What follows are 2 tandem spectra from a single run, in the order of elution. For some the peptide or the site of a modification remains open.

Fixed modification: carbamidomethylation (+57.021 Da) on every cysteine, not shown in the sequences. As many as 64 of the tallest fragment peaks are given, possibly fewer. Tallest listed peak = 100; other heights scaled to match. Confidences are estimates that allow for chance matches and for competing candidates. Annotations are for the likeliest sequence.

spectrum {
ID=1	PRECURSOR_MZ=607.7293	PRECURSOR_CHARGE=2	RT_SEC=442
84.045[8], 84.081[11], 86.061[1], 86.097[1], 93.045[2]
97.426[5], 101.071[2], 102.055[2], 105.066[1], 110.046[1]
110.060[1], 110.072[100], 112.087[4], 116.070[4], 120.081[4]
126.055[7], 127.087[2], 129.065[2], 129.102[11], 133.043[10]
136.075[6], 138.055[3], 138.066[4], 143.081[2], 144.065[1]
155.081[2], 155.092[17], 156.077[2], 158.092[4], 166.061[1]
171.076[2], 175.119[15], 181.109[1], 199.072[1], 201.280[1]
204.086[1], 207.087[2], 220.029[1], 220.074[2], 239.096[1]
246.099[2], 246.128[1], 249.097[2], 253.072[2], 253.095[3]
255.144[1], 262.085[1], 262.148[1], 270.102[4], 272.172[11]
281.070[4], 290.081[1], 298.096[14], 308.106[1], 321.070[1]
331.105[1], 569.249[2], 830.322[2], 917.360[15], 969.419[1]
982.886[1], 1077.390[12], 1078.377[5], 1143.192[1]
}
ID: not identified

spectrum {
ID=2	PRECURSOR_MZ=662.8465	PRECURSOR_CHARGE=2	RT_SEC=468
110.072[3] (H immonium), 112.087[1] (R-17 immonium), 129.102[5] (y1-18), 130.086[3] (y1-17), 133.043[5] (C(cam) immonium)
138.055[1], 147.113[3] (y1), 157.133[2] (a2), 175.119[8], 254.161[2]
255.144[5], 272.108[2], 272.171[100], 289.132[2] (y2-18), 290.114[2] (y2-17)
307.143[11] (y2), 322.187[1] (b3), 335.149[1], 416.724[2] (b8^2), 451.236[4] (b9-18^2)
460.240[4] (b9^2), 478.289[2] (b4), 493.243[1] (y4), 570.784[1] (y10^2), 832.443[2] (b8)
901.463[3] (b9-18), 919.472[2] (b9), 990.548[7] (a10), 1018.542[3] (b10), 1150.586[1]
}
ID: ALHRGPAESVCK (high)
Modified residues: only the fixed ones
Chemical formula: C55H93N19O17S
Bond coverage: 7 of 11
Source protein: Interleukin-2 receptor subunit alpha (IL2RA, P01589)
Location: 158-169

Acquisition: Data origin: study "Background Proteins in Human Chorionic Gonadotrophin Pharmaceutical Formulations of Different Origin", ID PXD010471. The sample is from Homo sapiens. The study surveys proteins other than human chorionic gonadotrophin in commercial hCG pharmaceutical formulations. Several batches of urine-derived products and one recombinant product were digested and analysed by shotgun proteomics to identify contaminating urinary proteins. Formulations dissolved in 50 mM TEAB, reduced with DTT, alkylated with iodoacetamide, trypsin-digested overnight; LC-MS/MS on a Q Exactive. The protease used was trypsin. Fragment spectra were generated by HCD and measured on Q Exactive.